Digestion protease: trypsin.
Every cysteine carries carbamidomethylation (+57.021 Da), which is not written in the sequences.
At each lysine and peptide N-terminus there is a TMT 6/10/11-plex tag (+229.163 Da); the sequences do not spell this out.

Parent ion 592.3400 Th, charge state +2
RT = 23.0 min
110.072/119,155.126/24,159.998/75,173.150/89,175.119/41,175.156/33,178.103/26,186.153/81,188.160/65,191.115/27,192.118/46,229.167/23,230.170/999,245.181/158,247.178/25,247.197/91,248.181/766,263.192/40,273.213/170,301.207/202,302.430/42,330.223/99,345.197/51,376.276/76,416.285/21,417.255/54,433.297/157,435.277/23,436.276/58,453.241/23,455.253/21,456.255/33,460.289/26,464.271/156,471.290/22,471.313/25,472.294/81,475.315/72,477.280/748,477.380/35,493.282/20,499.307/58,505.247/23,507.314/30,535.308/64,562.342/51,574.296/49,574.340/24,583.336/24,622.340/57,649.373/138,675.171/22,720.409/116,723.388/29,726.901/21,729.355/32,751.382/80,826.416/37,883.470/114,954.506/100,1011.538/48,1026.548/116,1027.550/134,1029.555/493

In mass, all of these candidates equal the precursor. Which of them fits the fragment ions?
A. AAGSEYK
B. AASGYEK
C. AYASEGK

Candidate C. The number of matched b and y ions is 3 for A, 3 for B and 11 for C.

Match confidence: 0.99
Peak assignments: 230.17 intact tag | 273.21 a1 | 301.21 b1 | 376.28 y1 | 433.30 y2 | 436.28 a2 | 464.27 b2 | 507.31 a3 | 535.31 b3 | 562.34 y3 | 583.34 p-H2O²⁺ | 622.34 b4 | 649.37 y4 | 720.41 y5 | 723.39 a5 | 751.38 b5 | 883.47 y6